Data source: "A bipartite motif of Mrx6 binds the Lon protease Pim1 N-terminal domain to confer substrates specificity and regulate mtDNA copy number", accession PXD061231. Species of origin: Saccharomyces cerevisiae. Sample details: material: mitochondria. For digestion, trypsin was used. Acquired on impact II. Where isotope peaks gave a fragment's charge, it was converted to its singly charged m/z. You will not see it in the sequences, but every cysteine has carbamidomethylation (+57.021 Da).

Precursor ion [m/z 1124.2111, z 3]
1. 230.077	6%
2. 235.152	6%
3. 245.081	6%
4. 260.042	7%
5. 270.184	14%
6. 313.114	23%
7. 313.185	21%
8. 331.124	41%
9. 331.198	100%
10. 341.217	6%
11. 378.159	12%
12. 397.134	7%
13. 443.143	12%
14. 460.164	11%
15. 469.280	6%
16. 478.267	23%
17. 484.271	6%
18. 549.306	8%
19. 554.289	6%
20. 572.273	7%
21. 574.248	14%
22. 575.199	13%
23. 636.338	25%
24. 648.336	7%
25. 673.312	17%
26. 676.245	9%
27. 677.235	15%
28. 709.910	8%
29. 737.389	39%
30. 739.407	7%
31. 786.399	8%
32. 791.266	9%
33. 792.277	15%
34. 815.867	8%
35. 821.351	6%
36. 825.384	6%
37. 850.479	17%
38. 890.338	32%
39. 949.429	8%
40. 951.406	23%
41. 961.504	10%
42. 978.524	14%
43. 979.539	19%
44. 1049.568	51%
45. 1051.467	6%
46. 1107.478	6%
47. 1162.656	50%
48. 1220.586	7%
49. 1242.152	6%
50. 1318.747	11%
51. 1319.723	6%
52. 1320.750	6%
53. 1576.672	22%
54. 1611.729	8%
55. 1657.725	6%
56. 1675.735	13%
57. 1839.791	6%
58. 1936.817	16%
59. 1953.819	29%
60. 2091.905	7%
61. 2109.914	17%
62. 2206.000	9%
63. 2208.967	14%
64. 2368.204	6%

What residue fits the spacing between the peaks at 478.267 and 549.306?
Between the peaks lies a gap of 71.039, matching alanine (A), for which the residue mass is 71.037.

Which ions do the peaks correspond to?
230.077: internal ND
270.184: internal GVL
313.114: b3-H2O
313.185: y3-H2O
331.124: b3
331.198: y3
341.217: internal GVLA
443.143: b4-NH3
460.164: b4
478.267: y4
549.306: y5
575.199: b5
636.338: y6
676.245: b6
737.389: y7
791.266: b7
850.479: y8
890.338: b8
961.504: y9-NH3
978.524: y9
1049.568: y10
1162.656: y11
1318.747: y13
1576.672: b14
1657.725: b15-H2O
1675.735: b15
1936.817: b17-NH3
1953.819: b17
2091.905: b19-H2O
2109.914: b19
2208.967: b20
2368.204: y22

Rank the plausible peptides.
NSEEDTDVITDKNDVYDVGVLAQITSAFPSK
P(correct): 0.99
Next best: none in contention

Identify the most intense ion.
You are looking at y3 at m/z 331.198, which corresponds to the last 3 residues (PSK), charge 1+.

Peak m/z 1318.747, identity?
The identity of the m/z 1318.747 peak is y13: the last 13 residues (GVLAQITSAFPSK), charge 1+.